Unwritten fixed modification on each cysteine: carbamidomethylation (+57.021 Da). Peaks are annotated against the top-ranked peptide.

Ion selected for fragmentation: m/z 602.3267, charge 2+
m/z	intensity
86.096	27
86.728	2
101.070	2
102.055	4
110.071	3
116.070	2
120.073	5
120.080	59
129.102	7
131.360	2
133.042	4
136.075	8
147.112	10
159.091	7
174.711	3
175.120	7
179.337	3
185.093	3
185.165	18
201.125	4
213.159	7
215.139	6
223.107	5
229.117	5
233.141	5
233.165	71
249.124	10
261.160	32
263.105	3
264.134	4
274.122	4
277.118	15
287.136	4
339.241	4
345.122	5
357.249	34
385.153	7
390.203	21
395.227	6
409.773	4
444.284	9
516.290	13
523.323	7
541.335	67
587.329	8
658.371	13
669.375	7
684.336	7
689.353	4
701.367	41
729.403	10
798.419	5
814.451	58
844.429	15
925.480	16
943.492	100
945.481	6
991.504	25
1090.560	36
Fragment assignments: 147.11 -> y1 +K, 357.25 -> y3 +PL, 444.28 -> y4 +S, 541.34 -> y5 +P, 701.37 -> y6 +C, 814.45 -> y7 +L, 943.49 -> y8 +E, 1090.56 -> y9 +F, 261.16 -> b2 +LF, 390.20 -> b3 +E, 129.10 -> y1-18, 339.24 -> y3-18, 523.32 -> y5-18, 684.34 -> y6-17, 925.48 -> y8-18, 233.17 -> a2, 185.09 -> int(PS), 249.12 -> int(FE-28), 274.12 -> int(LC), 277.12 -> int(FE), 345.12 -> int(CPS), 395.23 -> int(PSPL), 86.10 -> L/I immonium, 102.06 -> E immonium, 120.08 -> F immonium, 133.04 -> C(cam) immonium
First choice: LFELCPSPLK (0.99)
Mods: only the fixed ones
Elemental formula: C56H90N12O15S
Theoretical neutral mass: 1202.6369 Da
Share of listed intensity explained: 75%
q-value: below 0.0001
Protein's organism: Toxoplasma gondii
Observed mass: 1202.639 Da

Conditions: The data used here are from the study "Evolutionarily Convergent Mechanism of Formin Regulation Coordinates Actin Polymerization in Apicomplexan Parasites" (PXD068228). The analysed material came from Toxoplasma gondii ME49. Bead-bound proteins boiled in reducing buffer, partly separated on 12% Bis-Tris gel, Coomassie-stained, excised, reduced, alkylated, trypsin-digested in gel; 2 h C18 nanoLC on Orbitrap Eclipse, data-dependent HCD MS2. The sample: strain: ME49; extract: in-gel tryptic digest. The digest was prepared with trypsin. Instrument used: Orbitrap Eclipse.